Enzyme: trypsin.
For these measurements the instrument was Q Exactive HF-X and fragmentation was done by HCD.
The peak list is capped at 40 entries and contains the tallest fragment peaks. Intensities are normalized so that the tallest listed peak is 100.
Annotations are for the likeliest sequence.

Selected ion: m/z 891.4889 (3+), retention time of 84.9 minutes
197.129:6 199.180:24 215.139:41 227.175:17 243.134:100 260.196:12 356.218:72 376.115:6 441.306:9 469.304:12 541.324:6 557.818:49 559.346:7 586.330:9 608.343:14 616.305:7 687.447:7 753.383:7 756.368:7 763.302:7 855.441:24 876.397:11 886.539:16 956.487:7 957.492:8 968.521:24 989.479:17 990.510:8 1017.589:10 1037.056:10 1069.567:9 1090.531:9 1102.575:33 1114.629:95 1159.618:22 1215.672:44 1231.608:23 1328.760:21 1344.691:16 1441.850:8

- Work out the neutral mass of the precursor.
  2671.445 Da = 3 × (m/z − 1.00728).

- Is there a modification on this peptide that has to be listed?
  No, there is none to report.

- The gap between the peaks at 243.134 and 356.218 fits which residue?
  The spacing of 113.084 matches leucine or isoleucine (L/I), whose residue mass is 113.084.

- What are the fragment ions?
  260.196: y2 +IK | 559.346: y5 +EAV | 687.447: y6 +K | 886.539: y8 +AQ | 1017.589: y9 +M | 1114.629: y10 +P | 557.818: y10 2+ | 1215.672: y11 +T | 608.343: y11 2+ | 1328.760: y12 +L | 1441.850: y13 +I | 1037.056: y18 2+ | 1102.575: y19 2+ +M | 243.134: b2 +LE | 356.218: b3 +L | 469.304: b4 +I | 1231.608: b10 | 616.305: b10 2+ | 1344.691: b11 +I | 215.139: a2 | 441.306: a4 | 199.180: LI-CO internal | 227.175: LI internal | 376.115: MDE internal

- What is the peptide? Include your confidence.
  LELIMDEMKQILTPMAQKEAVIK
P(correct): 99%

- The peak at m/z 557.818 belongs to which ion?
  The ion y10 2+ accounts for m/z 557.818: the last 10 residues (PMAQKEAVIK), charge 2+.

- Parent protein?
  Pumilio homolog 3 (Pum3, Q8BKS9), residues 301 to 323; the same sequence is also encoded elsewhere (other genes: 1).

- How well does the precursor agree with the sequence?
  From the calculated m/z, 891.4860, an error of +3.2 ppm follows.